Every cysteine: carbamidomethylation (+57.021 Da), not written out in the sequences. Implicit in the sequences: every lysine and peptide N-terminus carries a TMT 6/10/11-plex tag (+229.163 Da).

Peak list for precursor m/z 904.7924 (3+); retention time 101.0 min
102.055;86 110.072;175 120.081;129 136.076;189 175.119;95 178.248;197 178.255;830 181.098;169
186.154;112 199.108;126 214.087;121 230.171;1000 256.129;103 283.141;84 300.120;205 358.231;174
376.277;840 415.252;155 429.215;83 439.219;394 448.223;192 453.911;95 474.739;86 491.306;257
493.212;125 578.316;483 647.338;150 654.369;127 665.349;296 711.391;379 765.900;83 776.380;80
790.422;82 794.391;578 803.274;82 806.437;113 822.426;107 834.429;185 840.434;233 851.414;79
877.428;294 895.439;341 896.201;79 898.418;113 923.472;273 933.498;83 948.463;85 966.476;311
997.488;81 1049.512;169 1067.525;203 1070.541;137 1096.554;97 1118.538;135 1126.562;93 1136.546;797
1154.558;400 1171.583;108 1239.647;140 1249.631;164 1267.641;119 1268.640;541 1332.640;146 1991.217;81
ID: QGYSETATSILP(ox)TFMEGYDK
Reliability: 55%
Alternatives: QGYSETATSILPTFM(ox)EGYDK 40%
The site of the modification is ambiguous.
Annotation (best match): 376.277: y1 +K; 491.306: y2 +D; 654.369: y3 +Y; 711.391: y4 +G; 840.434: y5 +E; 1118.538: y7 +FM; 1332.640: y9 +P(ox)T; 358.231: b1 +Q; 415.252: b2 +G; 578.316: b3 +Y; 665.349: b4 +S; 794.391: b5 +E; 895.439: b6 +T; 966.476: b7 +A; 1067.525: b8 +T; 1154.558: b9 +S; 1267.641: b10 +I; 822.426: y5-H2O; 647.338: b4-H2O; 776.380: b5-H2O; 877.428: b6-H2O; 948.463: b7-H2O; 1049.512: b8-H2O; 1136.546: b9-H2O; 1249.631: b10-H2O; 1126.562: a9; 1239.647: a10; 493.212: int(P(ox)TFM); 102.055: E immonium; 120.081: F immonium; 136.076: Y immonium; 230.171: whole tag

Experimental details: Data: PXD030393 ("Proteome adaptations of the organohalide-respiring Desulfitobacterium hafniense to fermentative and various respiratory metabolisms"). The sample was prepared from Desulfitobacterium hafniense DCB-2. Conditions of this sample: strain: DCB-2; material: cells; extract: OFF-Gel peptide fraction; fraction: 01. Protein digestion was performed with trypsin. Fragmentation by HCD; spectra measured on Orbitrap Fusion Lumos.